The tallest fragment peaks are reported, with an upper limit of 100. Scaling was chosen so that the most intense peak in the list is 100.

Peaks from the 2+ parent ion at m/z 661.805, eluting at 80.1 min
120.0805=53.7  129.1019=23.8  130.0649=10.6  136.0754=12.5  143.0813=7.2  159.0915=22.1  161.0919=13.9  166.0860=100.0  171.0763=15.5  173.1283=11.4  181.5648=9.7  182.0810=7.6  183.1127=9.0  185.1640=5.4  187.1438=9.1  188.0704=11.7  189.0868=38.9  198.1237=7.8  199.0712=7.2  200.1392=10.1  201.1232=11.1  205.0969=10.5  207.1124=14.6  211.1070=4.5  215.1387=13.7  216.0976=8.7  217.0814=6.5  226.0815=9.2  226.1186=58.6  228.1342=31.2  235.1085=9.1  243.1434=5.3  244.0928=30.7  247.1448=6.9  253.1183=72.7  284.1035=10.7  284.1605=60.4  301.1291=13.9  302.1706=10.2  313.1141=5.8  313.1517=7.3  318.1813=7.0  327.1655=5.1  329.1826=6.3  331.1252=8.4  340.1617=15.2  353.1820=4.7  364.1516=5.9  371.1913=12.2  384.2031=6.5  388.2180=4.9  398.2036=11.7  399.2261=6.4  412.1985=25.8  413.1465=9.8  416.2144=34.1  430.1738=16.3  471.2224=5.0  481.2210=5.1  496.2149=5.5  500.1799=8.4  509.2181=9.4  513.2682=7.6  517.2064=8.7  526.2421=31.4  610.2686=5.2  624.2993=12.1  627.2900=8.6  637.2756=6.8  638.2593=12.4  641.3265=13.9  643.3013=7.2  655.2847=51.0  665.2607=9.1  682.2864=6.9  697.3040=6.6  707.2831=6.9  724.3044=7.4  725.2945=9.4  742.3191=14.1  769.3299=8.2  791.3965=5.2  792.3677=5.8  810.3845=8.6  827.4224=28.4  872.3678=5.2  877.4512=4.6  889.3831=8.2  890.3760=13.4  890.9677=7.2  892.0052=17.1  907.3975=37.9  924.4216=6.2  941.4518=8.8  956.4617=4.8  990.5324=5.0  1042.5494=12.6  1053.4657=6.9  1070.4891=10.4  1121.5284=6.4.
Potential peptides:
  STLNPQWNESF [0.99]
Modifications: none; Monoisotopic mass: 1321.5939 Da; Matched intensity: 69%; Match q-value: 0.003; Species: Homo sapiens; Observed mass: 1321.595 Da; Order taken from the database: S1-T2, W7-N8
Labelled peaks: 120.0805 (immonium F), 159.0915 (immonium W), 161.0919 (a2), 166.0860 (y1), 171.0763 (b2-H2O), 187.1438 (internal TL-CO), 189.0868 (b2), 198.1237 (internal PQ-CO), 199.0712 (internal ES-H2O), 200.1392 (internal LN-CO), 215.1387 (internal TL), 216.0976 (internal NE-CO), 217.0814 (internal ES), 226.0815 (internal NE-H2O), 226.1186 (internal PQ), 228.1342 (internal LN), 235.1085 (y2-H2O), 244.0928 (internal NE), 253.1183 (y2), 284.1605 (b3-H2O), 301.1291 (internal WN), 302.1706 (b3), 313.1141 (internal NES-H2O), 329.1826 (internal TLN), 331.1252 (internal NES), 340.1617 (internal NPQ), 364.1516 (y3-H2O), 388.2180 (a4), 398.2036 (b4-H2O), 412.1985 (internal PQW), 416.2144 (b4), 430.1738 (internal WNE), 513.2682 (b5), 517.2064 (internal WNES), 526.2421 (internal NPQW), 624.2993 (b6-NH3), 641.3265 (b6), 655.2847 (internal PQWNE), 665.2607 (y5-NH3), 682.2864 (y5), 742.3191 (internal PQWNES), 810.3845 (b7-NH3), 889.3831 (y7-H2O), 890.3760 (y7-NH3), 907.3975 (y7), 924.4216 (b8-NH3), 941.4518 (b8), 1053.4657 (b9-NH3), 1070.4891 (b9)

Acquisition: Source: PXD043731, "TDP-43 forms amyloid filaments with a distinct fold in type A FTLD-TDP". Sample species: Homo sapiens. The study determines cryo-EM structures of assembled TDP-43 filaments from prefrontal cortex of individuals with type A FTLD-TDP. Mass spectrometry of the sarkosyl-insoluble, pronase-treated filament fraction was used to identify post-translational modifications of assembled TDP-43. The two runs are STAGE-tip fractions of chymotryptic digests; there is no control group. The digesting enzyme was chymotrypsin. Fragment spectra were generated by HCD and measured on Orbitrap Eclipse.